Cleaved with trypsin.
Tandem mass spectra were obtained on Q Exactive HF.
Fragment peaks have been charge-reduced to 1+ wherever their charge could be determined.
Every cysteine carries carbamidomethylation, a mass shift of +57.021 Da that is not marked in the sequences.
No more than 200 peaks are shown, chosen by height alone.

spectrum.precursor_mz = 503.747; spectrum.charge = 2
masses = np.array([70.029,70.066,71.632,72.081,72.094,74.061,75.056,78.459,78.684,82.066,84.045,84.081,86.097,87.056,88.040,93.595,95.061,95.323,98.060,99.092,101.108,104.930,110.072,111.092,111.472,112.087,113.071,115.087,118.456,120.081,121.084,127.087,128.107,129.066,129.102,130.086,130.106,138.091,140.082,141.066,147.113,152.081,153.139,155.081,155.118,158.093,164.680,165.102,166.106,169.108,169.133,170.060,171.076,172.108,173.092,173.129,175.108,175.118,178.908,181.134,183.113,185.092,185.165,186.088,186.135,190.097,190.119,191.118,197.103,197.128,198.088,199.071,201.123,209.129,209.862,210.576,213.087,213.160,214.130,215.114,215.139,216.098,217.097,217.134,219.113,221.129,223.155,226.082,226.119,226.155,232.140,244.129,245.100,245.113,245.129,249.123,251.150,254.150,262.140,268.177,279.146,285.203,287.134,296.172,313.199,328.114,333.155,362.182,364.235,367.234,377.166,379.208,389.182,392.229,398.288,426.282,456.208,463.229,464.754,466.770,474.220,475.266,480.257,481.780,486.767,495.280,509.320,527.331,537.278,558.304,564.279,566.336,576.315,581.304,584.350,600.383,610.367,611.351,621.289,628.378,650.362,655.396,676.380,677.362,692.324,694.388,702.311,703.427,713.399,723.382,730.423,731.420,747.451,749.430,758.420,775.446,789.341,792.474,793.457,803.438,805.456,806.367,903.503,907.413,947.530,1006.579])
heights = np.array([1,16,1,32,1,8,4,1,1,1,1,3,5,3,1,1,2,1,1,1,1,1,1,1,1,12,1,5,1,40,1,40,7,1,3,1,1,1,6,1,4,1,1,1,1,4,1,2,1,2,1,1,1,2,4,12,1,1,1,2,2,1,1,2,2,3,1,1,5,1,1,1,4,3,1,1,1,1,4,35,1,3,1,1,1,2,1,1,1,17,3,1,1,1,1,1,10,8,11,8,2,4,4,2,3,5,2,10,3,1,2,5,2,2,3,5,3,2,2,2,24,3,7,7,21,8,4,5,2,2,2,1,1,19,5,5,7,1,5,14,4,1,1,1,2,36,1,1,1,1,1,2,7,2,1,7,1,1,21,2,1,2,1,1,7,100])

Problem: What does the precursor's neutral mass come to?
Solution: The m/z less the proton mass (1.00728), all multiplied by 2, is 1005.479 Da.

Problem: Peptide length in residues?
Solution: 9 residues long.

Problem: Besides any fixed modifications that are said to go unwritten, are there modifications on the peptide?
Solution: No modification to report.

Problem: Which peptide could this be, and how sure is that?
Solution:
1. VTNAFPDDK, 99%

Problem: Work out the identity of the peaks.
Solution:
70.066  P immonium
72.081  V immonium
74.061  T immonium
84.081  K-17 immonium
87.056  N immonium
88.040  D immonium
101.108  K immonium
120.081  F immonium
121.084  F immonium 13C
129.102  y1-18
130.086  y1-17
130.106  y1-18 13C
147.113  y1
173.129  a2
183.113  b2-18
201.123  b2
244.129  y2-18
245.113  y2-17
262.140  y2
287.134  TNA internal
328.114  PDD internal
333.155  NAF internal
377.166  y3
456.208  y4-18
474.220  y4
621.289  y5
692.324  y6
789.341  y7-17
806.367  y7
907.413  y8

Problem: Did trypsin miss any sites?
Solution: No missed sites.